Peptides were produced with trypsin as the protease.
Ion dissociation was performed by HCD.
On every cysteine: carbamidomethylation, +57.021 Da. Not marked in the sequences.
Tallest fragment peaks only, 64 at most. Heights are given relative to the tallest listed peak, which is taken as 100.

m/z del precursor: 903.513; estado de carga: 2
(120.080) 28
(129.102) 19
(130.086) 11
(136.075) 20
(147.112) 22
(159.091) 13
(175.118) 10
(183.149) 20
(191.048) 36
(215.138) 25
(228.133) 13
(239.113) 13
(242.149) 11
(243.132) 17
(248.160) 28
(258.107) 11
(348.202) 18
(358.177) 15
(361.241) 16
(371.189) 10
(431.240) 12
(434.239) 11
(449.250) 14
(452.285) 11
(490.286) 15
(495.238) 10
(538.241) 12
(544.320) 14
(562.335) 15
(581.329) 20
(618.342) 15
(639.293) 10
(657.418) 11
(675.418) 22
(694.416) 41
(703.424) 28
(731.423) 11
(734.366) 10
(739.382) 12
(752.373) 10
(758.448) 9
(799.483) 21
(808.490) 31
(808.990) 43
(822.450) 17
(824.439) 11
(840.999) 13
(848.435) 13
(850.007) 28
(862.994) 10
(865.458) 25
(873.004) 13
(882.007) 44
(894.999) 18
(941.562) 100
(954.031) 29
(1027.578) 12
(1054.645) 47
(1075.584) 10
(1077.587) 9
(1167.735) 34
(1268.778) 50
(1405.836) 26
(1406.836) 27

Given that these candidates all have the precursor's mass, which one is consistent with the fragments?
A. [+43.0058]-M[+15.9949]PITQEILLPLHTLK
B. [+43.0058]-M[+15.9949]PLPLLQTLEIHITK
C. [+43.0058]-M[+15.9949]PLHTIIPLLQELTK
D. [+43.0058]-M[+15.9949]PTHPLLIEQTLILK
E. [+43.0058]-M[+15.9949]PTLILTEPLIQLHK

Option C. Per candidate, the matched b and y ions number 6 for A, 7 for B, 19 for C, 3 for D and 3 for E.

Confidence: almost certain, 99%
Labelled peaks: y1 at 147.112 | y2 at 248.160 | y3 at 361.241 | y4 at 490.286 | y5 at 618.342 | y6 at 731.423 | y8 at 941.562 | y9 at 1054.645 | y10 at 1167.735 | y11 at 1268.778 | y12 at 1405.836 | y12(2+) at 703.424 | y14(2+) at 808.490 | b1 at 191.048 | b4 at 538.241 | b5 at 639.293 | b6 at 752.373 | b7 at 865.458 | b9 at 1075.584 | y1-H2O at 129.102 | y1-NH3 at 130.086 | y12-H2O(2+) at 694.416 | y14-H2O(2+) at 799.483 | b6-H2O at 734.366 | prec-NH3(2+) at 894.999 | internal TI at 215.138 | internal HT at 239.113 | internal LQ at 242.149 | internal EL at 243.132 | internal QE at 258.107 | internal PLH at 348.202 | internal LQE at 371.189 | internal PLHT at 449.250 | internal PLLQ at 452.285 | internal PLHTI at 562.335 | internal PLLQE at 581.329 | internal PLHTII at 675.418 | y14(2+) isotope at 808.990 | y12 isotope at 1406.836